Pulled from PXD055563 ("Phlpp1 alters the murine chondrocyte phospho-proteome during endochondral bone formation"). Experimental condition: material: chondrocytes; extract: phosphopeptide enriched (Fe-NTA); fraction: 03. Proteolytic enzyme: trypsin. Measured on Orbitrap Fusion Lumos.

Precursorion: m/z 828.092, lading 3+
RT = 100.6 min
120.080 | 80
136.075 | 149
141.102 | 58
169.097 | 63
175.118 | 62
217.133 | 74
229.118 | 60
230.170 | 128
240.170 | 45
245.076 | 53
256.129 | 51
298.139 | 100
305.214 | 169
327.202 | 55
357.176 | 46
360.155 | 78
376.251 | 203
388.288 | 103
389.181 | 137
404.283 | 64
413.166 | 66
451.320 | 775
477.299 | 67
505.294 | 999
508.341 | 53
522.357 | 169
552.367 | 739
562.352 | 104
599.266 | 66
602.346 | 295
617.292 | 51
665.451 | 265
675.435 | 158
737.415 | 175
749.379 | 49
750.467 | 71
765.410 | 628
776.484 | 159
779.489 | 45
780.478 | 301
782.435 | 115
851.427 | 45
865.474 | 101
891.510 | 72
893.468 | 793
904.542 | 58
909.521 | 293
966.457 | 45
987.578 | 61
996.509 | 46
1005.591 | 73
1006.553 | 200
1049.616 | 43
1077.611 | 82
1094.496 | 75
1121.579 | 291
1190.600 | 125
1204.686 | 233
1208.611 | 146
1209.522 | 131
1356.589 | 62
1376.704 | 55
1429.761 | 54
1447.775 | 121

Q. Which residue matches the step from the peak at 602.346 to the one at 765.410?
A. Gap 163.064: tyrosine (Y), residue mass 163.063.

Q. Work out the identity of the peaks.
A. 136.075 immonium Y; 229.118 int LD; 245.076 int ED; 305.214 tag ion; 357.176 int QLD; 376.251 b_1; 389.181 int PYQ; 451.320 y_1; 477.299 a_2; 505.294 b_2; 552.367 y_2; 602.346 b_3; 617.292 int PYQLD; 665.451 y_3; 737.415 a_4; 765.410 b_4; 780.478 y_4; 865.474 a_5; 891.510 y_5-H2O; 893.468 b_5; 909.521 y_5; 1006.553 b_6; 1077.611 y_7-H3PO4; 1121.579 b_7; 1190.600 b_8-H2O; 1208.611 b_8; 1376.704 b_10-H3PO4

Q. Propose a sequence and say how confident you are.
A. (+304.21)-AEPYQLDSVS(+79.97)VEDLTK(+304.21)
Reliability: firm

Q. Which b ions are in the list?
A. b1, b2, b3, b4, b5, b6, b7 and b8.

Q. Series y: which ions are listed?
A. y1, y2, y3, y4 and y5.

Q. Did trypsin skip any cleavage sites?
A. Zero missed sites.

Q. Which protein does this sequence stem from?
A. Testis expressed gene 16 (Tex16, F6Z198), residues 220 to 235.